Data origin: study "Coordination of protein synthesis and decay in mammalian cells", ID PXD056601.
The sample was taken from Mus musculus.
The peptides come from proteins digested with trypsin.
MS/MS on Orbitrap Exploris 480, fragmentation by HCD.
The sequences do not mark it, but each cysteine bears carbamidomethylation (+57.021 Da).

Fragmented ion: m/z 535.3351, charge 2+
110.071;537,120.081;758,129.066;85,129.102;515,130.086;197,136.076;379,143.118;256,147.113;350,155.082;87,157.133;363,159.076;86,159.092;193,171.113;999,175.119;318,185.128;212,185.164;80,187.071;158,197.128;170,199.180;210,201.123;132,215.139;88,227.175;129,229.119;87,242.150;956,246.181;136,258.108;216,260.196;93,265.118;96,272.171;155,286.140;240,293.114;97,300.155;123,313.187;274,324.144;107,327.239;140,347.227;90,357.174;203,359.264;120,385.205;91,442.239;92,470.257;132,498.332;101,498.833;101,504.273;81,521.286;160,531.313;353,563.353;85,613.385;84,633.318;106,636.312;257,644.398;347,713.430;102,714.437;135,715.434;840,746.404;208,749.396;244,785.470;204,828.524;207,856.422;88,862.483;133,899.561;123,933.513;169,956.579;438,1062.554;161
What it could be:
  IGAIAIGDLVK | firm, 99%
Modifications: none | Formula: C49H88N12O14 | Mass error: +1.3 ppm | Matched intensity: 45% | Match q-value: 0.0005 | Protein match: T-complex protein 1 subunit beta (Cct2, P80314) | Residues: 30-40 | Species: Mus musculus | Observed mass: 1068.656 Da | Order not fixed by the main ion series: G7-D8
Fragment ions: 129.102 y1-18, 130.086 y1-17, 143.118 a2, 147.113 y1, 171.113 b2, 242.150 b3, 246.181 y2, 286.140 internal IGD, 313.187 internal GAIA, 357.174 internal AIGD, 359.264 y3, 531.313 y5, 644.398 y6, 715.434 y7, 828.524 y8, 899.561 y9, 956.579 y10